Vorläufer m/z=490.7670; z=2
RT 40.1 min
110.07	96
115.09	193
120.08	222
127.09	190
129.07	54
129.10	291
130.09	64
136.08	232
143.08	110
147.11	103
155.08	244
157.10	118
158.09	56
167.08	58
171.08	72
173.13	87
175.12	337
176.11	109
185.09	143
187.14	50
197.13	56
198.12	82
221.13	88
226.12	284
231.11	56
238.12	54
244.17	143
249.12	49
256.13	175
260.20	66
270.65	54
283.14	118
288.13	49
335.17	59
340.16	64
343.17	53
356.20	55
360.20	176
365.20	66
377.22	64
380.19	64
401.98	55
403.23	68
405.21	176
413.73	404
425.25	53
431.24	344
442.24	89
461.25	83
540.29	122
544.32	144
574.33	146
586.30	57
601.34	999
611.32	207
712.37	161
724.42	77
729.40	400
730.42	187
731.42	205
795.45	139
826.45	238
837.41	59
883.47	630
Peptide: PGPQGIAGQR (prob. 80%); else PGPQGLAGQR (prob. 15%)
Peak identities, assuming the first: a2 (127.09) | int. AG (129.07) | b2 (155.08) | y1-NH3 (158.09) | y1 (175.12) | int. PQ-CO (198.12) | int. PQ (226.12) | int. GPQ (283.14) | int. GPQG (340.16) | y3-NH3 (343.17) | y3 (360.20) | y7++ (365.20) | b4 (380.19) | y8-NH3++ (405.21) | y8++ (413.73) | y4 (431.24) | y9++ (442.24) | y5 (544.32) | y6 (601.34) | y7-NH3 (712.37) | y7 (729.40) | y8 (826.45) | y9 (883.47)

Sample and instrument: Sample: Homo sapiens. Conditions of this sample: clinical group: histologically normal; time: adult; material: rectum; extract: SDS-PAGE gel protein fractionation; method: gel fractionation, LTQ Orbitrap Elite; fraction: 04. How were the ions fragmented? By HCD.